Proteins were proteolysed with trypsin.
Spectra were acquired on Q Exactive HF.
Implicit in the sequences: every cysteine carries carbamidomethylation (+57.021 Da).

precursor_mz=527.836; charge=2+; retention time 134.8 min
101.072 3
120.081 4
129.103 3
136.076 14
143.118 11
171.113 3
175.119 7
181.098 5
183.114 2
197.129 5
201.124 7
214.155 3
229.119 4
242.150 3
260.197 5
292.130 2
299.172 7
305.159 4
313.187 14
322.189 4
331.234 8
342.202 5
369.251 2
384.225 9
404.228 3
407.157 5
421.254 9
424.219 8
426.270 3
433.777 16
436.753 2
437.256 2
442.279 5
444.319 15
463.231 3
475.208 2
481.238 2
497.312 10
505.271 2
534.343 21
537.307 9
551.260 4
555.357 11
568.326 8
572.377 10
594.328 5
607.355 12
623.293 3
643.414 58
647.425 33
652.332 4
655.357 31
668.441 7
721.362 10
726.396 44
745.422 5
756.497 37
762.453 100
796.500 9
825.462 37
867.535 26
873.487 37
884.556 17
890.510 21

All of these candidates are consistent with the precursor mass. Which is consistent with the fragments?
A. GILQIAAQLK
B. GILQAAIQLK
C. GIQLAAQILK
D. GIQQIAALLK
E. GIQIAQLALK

Choice E (GIQIAQLALK). The b and y ions that match come to 4 for A, 5 for B, 7 for C, 6 for D and 9 for E.

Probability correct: 0.99
Assigned peaks: y6 (643.414), y7 (756.497), y8-NH3 (867.535), y8 (884.556), y4 (444.319), internal QIA (313.187), a2 (143.118), y5 (572.377), internal AQLA (384.225), y3 (331.234), b3 (299.172), y2 (260.197), b6-NH3 (594.328), b2 (171.113), internal IQIA (426.270), y1-H2O (129.103), imm. Q (101.072)
Likely also present: YQDILVFR (2+, m/z 527.29): y1 (175.119), b2 (292.130), y2 (322.189), b3 (407.157), y3 (421.254), y4 (534.343), y5 (647.425), y6 (762.453), y7 (890.510)